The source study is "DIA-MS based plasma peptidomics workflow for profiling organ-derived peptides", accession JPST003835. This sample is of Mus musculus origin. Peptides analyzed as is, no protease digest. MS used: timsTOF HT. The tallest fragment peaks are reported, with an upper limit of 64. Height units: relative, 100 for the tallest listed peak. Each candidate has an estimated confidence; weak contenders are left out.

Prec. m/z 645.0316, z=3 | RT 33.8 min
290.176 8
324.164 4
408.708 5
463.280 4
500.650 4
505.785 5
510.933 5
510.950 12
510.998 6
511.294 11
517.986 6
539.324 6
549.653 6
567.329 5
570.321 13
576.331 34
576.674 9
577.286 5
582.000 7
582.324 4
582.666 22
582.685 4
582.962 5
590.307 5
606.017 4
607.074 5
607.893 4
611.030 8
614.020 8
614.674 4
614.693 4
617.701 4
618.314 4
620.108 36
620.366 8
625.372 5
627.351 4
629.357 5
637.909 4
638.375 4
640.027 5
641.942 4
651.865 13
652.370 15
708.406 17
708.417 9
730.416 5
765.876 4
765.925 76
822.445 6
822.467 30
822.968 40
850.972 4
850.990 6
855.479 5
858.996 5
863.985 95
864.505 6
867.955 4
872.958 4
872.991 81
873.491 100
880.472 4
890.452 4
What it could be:
1. VHSKPAREQLGVLDITIG: 0.90
Matched intensity: 56%
Cleavages seen: 6 of 17
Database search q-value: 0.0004
Protein's organism: Mus musculus
Precursor neutral mass: 1932.073 Da
Assigned peaks: y3 +TIG (290.176); b3 +VHS (324.164); b12++ (651.865); b13++ +L (708.406); b14++ +D (765.925); b15++ +I (822.467); b16++ +T (872.991); b16-H2O++ (863.985); b12++ isotope (652.370); b15++ isotope (822.968); b16++ isotope (873.491)